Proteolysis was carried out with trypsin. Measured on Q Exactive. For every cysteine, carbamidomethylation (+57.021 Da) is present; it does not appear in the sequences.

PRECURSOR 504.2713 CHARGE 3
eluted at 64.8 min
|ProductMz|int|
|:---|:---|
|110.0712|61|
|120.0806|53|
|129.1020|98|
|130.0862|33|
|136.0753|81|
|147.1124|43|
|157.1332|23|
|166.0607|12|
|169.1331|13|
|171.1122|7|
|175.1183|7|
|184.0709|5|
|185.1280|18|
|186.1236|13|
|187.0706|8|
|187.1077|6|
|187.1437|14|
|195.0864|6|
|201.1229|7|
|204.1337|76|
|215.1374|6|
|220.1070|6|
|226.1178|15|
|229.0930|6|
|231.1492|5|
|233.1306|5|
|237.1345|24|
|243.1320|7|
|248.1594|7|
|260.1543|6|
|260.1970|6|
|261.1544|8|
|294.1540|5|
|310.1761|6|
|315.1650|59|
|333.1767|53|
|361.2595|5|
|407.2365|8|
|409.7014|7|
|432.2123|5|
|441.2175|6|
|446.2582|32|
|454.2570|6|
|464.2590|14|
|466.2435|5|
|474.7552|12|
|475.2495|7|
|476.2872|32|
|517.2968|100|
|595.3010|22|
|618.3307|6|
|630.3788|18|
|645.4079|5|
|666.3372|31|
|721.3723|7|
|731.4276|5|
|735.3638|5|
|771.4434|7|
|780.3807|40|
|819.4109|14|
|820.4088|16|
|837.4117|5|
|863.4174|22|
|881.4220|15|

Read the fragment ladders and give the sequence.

The precursor ion (m/z 504.2713, charge 3+) has a neutral mass of 1509.792 Da.

The y ions, taken from the C-terminus, build up from water plus a proton (19.018):
y1 147.1124: +128.0946 = K
y2 204.1337: +57.0213 = G
y3 333.1767: +129.0430 = E
y4 446.2582: +113.0815 = L/I
y5 517.2968: +71.0386 = A
y6 630.3788: +113.0820 = L/I
y7 731.4276: +101.0488 = T
Beyond the last y ion, up to the whole peptide (MH+): 779.37 = residues not identified by this step

Here is the b series, read from the N-terminus and starting from a proton (1.007):
b2 171.1122: +170.1049 = a gap (could be A + V, or G + L/I, in either order)
b4 407.2365: +236.1243 = a gap (could be H + V, in either order)
b5 464.2590: +57.0225 = G
b6 595.3010: +131.0420 = M
b7 666.3372: +71.0362 = A
b8 780.3807: +114.0435 = N
b9 881.4220: +101.0413 = T

Putting the steps together: <170.1049><236.1243>GMANTLALEGK. This is not a full sequence. Leu and Ile weigh the same, so both are written L.

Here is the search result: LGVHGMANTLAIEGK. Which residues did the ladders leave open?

170.1049: LG, 170.106 by calculation
236.1243: VH, 236.127 by calculation
Whole peptide: calculated 1509.797 Da, measured 1509.792.

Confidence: 99%
Interpreted peaks:
147.1124 y1
204.1337 y2
333.1767 y3
446.2582 y4
517.2968 y5
630.3788 y6
731.4276 y7
171.1122 b2
407.2365 b4
464.2590 b5
595.3010 b6
666.3372 b7
780.3807 b8
881.4220 b9
441.2175 b9²⁺
129.1020 y1-H2O
130.0862 y1-NH3
186.1236 y2-H2O
187.1077 y2-NH3
315.1650 y3-H2O
863.4174 b9-H2O
432.2123 b9-H2O²⁺
157.1332 internal LA-CO
185.1280 internal LA
187.0706 internal EG
187.1437 internal TL-CO
195.0864 internal HG
215.1374 internal TL
237.1345 internal VH
243.1320 internal IE
294.1540 internal GVH
110.0712 H immonium